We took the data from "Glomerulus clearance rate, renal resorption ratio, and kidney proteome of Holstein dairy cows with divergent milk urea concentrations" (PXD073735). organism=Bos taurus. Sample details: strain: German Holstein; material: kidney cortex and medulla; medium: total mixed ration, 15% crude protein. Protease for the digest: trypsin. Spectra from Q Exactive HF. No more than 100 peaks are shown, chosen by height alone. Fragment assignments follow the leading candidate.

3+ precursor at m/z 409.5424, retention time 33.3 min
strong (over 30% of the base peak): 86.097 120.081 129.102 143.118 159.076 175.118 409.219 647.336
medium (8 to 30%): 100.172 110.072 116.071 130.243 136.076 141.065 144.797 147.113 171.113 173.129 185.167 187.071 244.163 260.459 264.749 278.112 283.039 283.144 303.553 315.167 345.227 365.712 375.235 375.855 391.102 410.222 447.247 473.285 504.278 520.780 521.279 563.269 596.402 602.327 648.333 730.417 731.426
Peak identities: y1 at 175.12 | y3 at 345.23 | y4 at 473.29 | y5 at 602.33 | y6 at 730.42 | y6++ at 365.71 | y7++ at 447.25 | y8++ at 520.78 | b2 at 187.07 | a2 at 159.08 | internal LG-CO at 143.12 | internal LG at 171.11 | immonium L/I at 86.10 | immonium F at 120.08 | immonium Y at 136.08 | y8++ M+1 at 521.28
First choice: DAFYKEQLGR
Assignment confidence: secure, 99%
Error: -3.1 ppm
Matched intensity: 48%
Cleavages seen: 7 of 9
Measured neutral mass: 1225.605 Da